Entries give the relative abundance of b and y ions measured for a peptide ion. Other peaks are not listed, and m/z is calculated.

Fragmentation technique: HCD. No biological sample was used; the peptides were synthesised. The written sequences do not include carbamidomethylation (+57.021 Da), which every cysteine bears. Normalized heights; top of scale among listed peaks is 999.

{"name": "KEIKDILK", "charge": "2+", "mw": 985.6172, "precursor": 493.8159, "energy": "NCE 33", "mz": [147.113, 258.145, 260.197, 364.221, 371.229, 373.281, 420.763, 429.768, 488.308, 499.324, 614.351, 616.403, 727.435, 729.487, 840.519, 858.529], "intensity": [999, 111, 333, 89, 200, 266, 133, 44, 266, 111, 155, 266, 355, 688, 444, 688], "ann": ["y1", "b2", "y2", "b6++", "b3", "y3", "b7++", "y7++", "y4", "b4", "b5", "y5", "b6", "y6", "b7", "y7"]}

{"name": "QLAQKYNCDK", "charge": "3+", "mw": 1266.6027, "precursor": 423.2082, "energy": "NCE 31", "mz": [147.113, 242.150, 262.140, 313.187, 350.142, 414.189, 422.170, 423.727, 478.219, 513.737, 536.213, 561.256, 570.279, 699.277, 827.372, 955.430], "intensity": [263, 33, 198, 77, 44, 340, 428, 22, 77, 483, 680, 77, 66, 999, 483, 22], "ann": ["y1", "b2", "y2", "b3", "y5++", "y6++", "y3", "b7++", "y7++", "y8++", "y4", "b9++", "y9++", "y5", "y6", "y7"]}

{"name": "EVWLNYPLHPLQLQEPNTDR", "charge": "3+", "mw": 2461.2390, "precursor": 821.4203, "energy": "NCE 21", "mz": [229.118, 415.198, 528.282, 602.289, 642.325, 655.839, 724.368, 731.332, 805.388, 829.436, 859.390, 910.968, 967.990, 972.474, 1024.532, 1117.571, 1310.670], "intensity": [138, 310, 138, 138, 69, 69, 69, 69, 69, 861, 69, 551, 999, 34, 448, 344, 34], "ann": ["b2", "b3", "b4", "y5", "b5", "y11++", "y12++", "y6", "b6", "y14++", "y7", "y15++", "y16++", "y8", "y17++", "y18++", "y11"]}

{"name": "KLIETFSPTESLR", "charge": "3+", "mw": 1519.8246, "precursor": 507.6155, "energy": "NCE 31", "mz": [175.119, 242.186, 288.203, 351.693, 355.270, 375.235, 395.209, 410.234, 484.313, 504.278, 585.361, 605.325, 640.330, 702.378, 732.429, 789.410, 819.461, 936.479], "intensity": [100, 40, 30, 819, 60, 240, 110, 60, 80, 430, 370, 619, 20, 999, 380, 210, 220, 10], "ann": ["y1", "b2", "y2", "y6++", "b3", "y3", "y7++", "b7++", "b4", "y4", "b5", "y5", "y11++", "y6", "b6", "y7", "b7", "y8"]}

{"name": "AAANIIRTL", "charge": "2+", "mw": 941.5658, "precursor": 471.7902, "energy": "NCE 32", "mz": [132.102, 143.081, 214.119, 233.150, 308.213, 328.162, 389.251, 441.246, 502.335, 615.419, 710.431, 729.462, 800.499, 811.478, 871.536], "intensity": [60, 529, 130, 50, 10, 110, 400, 50, 999, 490, 30, 659, 659, 80, 80], "ann": ["y1", "b2", "b3", "y2", "y5++", "b4", "y3", "b5", "y4", "y5", "b7", "y6", "y7", "b8", "y8"]}